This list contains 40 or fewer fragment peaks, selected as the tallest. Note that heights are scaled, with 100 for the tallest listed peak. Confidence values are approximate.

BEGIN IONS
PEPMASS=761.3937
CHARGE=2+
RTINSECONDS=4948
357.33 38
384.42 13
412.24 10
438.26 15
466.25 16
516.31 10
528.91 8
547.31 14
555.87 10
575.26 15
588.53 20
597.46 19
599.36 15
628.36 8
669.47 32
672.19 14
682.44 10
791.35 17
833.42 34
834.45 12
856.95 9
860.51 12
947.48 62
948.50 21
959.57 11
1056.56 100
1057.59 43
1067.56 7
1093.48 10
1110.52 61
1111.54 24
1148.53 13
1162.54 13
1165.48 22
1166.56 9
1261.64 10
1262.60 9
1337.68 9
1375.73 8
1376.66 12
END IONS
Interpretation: ALGGLYNSM[Oxidation]NQPLK
Match probability: 0.99
Protein match: diguanylate cyclase (Bd3766, Q6MGZ9)
Position in protein: 272-285
Observed mass: 1520.773 Da
Identified fragments: 947.48 = y8; 1110.52 = y9; 357.33 = y3; 833.42 = y7; 669.47 = y12++; 1111.54 = y9 isotope; 1165.48 = b11; 948.50 = y8 isotope; 575.26 = b6; 599.36 = y5; 547.31 = a6; 1148.53 = b11-NH3; 834.45 = y7 isotope; 1093.48 = y9-NH3; 555.87 = y9++; 412.24 = b5; 1337.68 = y12; 1166.56 = b11 isotope; 1375.73 = b13

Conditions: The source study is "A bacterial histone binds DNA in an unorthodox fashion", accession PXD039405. Sample details: organism: Bdellovibrio bacteriovorus; material: cells; extract: sucrose gradient top fraction (soluble cytosolic proteins); method: LTQ Orbitrap Velos, CID, 120 min stepped gradient. enzyme=trypsin. The technique used to fragment the peptides was CID. Expect fragment mass errors of up to 0.5 m/z.